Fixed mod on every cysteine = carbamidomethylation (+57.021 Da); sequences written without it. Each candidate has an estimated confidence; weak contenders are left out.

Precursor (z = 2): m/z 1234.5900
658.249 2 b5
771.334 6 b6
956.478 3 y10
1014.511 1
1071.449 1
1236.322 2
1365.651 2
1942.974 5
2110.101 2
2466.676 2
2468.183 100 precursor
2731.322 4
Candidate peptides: {"FN(+0.98)EEHIPDSPFVVPVASPSGDAR": "low"}
Observed mass: 2467.165 Da

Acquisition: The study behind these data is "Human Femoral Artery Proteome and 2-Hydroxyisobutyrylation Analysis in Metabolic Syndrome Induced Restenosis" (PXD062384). This one is from Homo sapiens. The study examines how metabolic syndrome relates to restenosis after stenting in peripheral arterial disease, profiling the proteome and lysine 2-hydroxyisobutyrylation (Khib) in human femoral artery tissue. Whole-proteome and Khib-modified peptide analyses were performed on restenotic vessels from patients with and without metabolic syndrome. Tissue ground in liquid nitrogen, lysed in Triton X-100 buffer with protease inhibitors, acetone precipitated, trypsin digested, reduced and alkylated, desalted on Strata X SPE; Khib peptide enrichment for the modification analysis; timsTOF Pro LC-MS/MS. The proteins underwent trypsin digestion. Instrument for these spectra: timsTOF Pro. Fragment peaks have been charge-reduced to 1+ wherever their charge could be determined.